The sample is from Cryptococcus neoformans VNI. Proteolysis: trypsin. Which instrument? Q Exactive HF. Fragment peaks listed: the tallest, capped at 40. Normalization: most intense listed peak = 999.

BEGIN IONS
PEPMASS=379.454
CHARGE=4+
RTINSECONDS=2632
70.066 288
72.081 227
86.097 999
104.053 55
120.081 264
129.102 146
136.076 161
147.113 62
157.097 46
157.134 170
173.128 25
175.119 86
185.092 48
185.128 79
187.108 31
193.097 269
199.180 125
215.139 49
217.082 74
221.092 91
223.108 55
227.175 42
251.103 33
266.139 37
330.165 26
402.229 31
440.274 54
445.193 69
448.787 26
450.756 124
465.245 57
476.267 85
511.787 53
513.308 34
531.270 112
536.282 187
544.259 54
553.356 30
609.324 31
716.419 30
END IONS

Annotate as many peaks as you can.
175.119: y1 +R
440.274: y3 +HK
553.356: y4 +I
716.419: y5 +Y
402.229: y6 2+ +S
450.756: y7 2+ +P
217.082: b2 +SE
330.165: b3 +L
445.193: b4 +D
544.259: b5 +V
157.097: int. PS-CO
185.092: int. PS
223.108: int. SY-CO
251.103: int. SY
70.066: immonium P
72.081: immonium V
86.097: immonium L/I
136.076: immonium Y

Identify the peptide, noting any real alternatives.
{"SELDVAPSYIHKR": "99%"}

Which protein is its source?
Actin binding protein (CNAG_01375, J9VQ75), residues 115 to 127.

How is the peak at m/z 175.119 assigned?
At m/z 175.119 the ion is y1, which denotes the last residue (R), charge 1+.

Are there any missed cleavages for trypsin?
1, located after K12.